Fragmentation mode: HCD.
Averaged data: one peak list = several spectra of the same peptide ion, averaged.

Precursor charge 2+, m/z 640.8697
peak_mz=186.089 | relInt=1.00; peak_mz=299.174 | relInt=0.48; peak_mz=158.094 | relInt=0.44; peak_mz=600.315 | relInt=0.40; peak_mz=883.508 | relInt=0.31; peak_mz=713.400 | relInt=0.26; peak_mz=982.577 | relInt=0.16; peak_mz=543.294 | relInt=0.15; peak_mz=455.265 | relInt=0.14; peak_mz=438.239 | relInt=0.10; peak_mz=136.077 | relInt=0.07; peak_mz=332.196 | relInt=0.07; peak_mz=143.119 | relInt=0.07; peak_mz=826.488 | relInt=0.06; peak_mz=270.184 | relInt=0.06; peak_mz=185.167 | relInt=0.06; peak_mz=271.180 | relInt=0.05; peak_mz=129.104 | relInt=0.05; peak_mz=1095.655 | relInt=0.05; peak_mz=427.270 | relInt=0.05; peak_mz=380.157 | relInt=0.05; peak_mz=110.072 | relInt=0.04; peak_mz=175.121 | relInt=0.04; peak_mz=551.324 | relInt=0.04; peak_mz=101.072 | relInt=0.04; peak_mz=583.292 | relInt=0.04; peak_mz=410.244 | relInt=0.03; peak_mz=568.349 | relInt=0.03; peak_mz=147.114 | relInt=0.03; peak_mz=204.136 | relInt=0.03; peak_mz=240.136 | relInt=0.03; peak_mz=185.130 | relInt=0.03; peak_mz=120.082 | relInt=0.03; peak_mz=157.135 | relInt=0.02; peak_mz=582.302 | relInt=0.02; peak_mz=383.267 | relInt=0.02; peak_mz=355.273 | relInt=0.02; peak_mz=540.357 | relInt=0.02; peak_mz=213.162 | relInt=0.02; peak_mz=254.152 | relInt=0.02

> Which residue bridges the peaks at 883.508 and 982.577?
The residue matching the gap of 99.069 is valine (V), residue mass 99.068.

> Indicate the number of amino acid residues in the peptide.
The peptide has 14 residues.

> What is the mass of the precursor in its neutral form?
(m/z − 1.00728) × 2 = 1279.725 Da.

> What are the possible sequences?
[Carbamidomethyl]-GAIVGIIGPNGAGK
Posterior probability: 0.99

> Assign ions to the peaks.
y1-18: 129.104
y1: 147.114
int(AI-28): 157.135
a2: 158.094
int(AI): 185.130
int(IV-28): 185.167
b2: 186.089
y2: 204.136
int(IV): 213.162
int(IVG): 270.184
a3: 271.180
b3: 299.174
y4: 332.196
int(IVGI): 383.267
a5: 427.270
b5: 455.265
a6: 540.357
y6: 543.294
b6: 568.349
y7-17: 583.292
y7: 600.315
y8: 713.400
y9: 826.488
y10: 883.508
y11: 982.577
y12: 1095.655

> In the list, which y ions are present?
y1, y2, y4, y6, y7, y8, y9, y10, y11 and y12.